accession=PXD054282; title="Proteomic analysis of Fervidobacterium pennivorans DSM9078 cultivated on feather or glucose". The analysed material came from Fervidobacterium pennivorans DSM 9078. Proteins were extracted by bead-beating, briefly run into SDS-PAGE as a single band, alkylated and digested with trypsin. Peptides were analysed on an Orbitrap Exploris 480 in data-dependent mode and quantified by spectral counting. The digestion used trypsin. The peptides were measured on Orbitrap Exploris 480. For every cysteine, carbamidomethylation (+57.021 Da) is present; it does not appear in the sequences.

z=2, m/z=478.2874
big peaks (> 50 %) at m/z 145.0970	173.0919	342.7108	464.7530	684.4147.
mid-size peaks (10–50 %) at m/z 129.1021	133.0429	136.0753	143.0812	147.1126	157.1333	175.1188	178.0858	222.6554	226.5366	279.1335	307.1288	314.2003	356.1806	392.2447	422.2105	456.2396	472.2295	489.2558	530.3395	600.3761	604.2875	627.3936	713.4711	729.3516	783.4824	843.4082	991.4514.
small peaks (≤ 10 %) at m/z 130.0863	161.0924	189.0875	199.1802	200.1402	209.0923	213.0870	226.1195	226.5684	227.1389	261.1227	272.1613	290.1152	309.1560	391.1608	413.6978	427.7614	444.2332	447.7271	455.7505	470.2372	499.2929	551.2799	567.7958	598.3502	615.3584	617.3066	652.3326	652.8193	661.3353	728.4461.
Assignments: {"y1": 175.1188, "y5": 530.3395, "y6": 627.3936, "y6 2+": 314.2003, "y7": 684.4147, "y7 2+": 342.7108, "y8": 783.4824, "y8 2+": 392.2447, "y9 2+": 427.7614, "b2": 173.0919, "b3": 272.1613, "a2": 145.0970}
Putative peptide: TAVGPGGLKR
How sure: 0.99
Modified residues: none | Molecular formula: C41H74N14O12 | Precursor error: -0.9 ppm | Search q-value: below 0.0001 | Protein match: DNA-directed RNA polymerase subunit beta (rpoB, H9UF09) | Residues: 493-502 | Organism: Fervidobacterium pennivorans | Measured neutral mass: 954.560 Da | Termini: one end was not made by the enzyme | Order taken from the database: G6-K9